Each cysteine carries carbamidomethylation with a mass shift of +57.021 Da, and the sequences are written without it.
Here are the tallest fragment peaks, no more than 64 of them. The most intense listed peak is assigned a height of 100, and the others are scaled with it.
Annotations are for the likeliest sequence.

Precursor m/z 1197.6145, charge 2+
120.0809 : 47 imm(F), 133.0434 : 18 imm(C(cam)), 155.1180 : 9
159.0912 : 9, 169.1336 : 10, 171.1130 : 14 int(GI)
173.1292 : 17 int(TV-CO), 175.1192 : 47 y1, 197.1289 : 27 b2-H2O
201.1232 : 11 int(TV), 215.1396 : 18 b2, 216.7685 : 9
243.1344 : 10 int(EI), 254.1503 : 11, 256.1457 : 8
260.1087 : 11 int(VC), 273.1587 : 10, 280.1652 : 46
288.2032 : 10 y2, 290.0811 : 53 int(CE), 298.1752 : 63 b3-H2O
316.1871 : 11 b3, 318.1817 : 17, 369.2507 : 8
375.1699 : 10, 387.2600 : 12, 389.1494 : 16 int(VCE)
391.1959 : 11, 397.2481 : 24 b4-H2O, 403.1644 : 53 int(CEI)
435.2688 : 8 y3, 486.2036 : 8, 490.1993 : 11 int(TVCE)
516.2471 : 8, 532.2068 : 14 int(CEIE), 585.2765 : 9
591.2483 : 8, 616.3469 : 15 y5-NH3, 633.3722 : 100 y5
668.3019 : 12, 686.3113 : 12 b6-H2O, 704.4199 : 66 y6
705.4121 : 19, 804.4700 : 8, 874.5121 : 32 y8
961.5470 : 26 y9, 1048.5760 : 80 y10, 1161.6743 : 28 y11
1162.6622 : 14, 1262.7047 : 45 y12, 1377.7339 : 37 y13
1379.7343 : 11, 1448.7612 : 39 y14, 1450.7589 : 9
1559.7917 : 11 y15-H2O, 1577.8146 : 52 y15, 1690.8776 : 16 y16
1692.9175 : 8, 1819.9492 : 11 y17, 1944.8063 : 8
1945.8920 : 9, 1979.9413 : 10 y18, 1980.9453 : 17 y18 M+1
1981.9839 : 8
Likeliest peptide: LTTVCEIEADTISSGIAPTFLR
Confidence: 99%
Next best: -
PTMs: only the fixed ones
Precursor error: -0.2 ppm
Share of listed intensity explained: 78%
Organism: Proteus mirabilis
Residues the ladder does not order: L1-T2, G15-I16, P18-T19

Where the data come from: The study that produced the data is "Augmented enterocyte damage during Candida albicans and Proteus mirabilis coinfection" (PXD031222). The study's record names Candida albicans and Proteus mirabilis HI4320. Recorded for this sample: strain: HI4320; medium: KBM cell culture medium; treatment: none (unconditioned medium); time: 5 h. The proteins underwent trypsin digestion. Spectrometer: Q Exactive HF.